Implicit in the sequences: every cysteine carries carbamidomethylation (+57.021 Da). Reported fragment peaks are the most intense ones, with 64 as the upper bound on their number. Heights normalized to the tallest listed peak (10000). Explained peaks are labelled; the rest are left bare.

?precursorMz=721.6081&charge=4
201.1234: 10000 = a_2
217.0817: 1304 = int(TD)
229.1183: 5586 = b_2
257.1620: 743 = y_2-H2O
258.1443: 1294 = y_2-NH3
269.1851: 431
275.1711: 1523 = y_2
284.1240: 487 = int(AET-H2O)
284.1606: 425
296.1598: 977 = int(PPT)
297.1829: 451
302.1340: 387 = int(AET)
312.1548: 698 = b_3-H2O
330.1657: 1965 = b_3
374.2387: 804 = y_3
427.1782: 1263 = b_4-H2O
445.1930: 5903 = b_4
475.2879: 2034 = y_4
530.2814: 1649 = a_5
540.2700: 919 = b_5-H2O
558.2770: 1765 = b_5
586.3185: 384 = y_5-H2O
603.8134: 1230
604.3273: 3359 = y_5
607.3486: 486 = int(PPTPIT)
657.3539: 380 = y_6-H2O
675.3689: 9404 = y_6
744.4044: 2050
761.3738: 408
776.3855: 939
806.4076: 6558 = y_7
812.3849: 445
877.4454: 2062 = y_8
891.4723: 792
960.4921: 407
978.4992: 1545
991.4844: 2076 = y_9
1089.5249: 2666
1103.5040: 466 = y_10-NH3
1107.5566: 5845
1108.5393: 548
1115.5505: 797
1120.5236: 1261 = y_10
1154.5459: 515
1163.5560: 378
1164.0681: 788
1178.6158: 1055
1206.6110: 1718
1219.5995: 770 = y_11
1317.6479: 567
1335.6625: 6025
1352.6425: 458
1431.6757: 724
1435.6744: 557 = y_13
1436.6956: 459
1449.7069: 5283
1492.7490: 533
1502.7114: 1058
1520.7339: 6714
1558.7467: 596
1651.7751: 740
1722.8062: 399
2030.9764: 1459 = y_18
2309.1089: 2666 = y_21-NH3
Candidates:
1. DITDLPPTPITHFSEVENAMAETVQK 99%
Mods: none | Theoretical neutral mass: 2882.4008 Da | Mass error: +0.9 ppm | Explained intensity: 60% | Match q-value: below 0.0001 | Protein match: short-chain 2-methylacyl-CoA dehydrogenase (SMACR_04665, A0A8S8ZVA9) | Taxon: Sordaria macrospora | Neutral mass: 2882.403 Da | Order not shown by the fragments: D1-I2, P6-T8, P9-F13, S14-E15, Q25-K26

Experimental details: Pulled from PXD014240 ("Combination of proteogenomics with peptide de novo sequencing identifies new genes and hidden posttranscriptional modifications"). The origin of the sample is Sordaria macrospora. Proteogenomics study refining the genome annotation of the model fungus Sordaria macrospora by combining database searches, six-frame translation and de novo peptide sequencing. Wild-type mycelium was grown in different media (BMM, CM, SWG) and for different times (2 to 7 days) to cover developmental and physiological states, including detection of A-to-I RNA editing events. Conditions of this sample: strain: R19027 (wild type); genotype: wild type; genome: PRJNA391581; material: mycelium; time: 7 days; medium: BMM liquid medium; method: trypsin digestion, pH 8. The peptides result from digestion with trypsin.